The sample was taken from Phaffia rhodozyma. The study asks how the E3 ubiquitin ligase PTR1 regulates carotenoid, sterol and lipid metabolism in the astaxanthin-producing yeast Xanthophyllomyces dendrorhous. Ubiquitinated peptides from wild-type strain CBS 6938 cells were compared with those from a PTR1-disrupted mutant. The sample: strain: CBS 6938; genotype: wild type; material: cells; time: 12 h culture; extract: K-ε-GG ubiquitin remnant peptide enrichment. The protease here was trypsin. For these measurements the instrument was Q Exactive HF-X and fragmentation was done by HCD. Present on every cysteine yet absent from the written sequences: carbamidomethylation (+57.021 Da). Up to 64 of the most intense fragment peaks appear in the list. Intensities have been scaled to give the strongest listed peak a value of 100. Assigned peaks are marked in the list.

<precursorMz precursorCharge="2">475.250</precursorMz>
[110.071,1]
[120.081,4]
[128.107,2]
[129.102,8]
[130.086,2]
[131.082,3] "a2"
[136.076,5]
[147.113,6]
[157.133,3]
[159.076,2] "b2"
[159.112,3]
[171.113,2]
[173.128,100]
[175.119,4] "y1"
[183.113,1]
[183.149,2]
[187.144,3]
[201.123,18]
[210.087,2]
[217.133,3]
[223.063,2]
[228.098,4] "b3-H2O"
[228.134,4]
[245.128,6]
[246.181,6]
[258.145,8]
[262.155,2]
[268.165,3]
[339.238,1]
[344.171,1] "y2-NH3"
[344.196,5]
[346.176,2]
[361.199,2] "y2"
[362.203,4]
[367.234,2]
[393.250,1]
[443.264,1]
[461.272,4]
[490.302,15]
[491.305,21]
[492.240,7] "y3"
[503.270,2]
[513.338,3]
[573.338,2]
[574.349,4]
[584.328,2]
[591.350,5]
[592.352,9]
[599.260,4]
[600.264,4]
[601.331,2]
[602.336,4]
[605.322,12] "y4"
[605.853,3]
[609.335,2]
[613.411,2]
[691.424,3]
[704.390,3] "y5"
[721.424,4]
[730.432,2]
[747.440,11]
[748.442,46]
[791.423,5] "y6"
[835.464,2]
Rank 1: GTSVIMWR
Confidence in the match: strong
Modifications: none; Calculated monoisotopic mass: 948.4851 Da; Matched intensity: 11%; Backbone bonds with an ion: 6 of 7; Source protein: sphinganine-1-phosphate aldolase (A0A0F7SN48); Measured neutral mass: 948.485 Da
Apparently also in the isolation window: SLGVTPFVK [z=2] - 147.113 = y1 | 201.123 = b2 | 246.181 = y2 | 258.145 = b3 | 393.250 = y3 | 490.302 = y4 | 591.350 = y5 | 747.440 = y7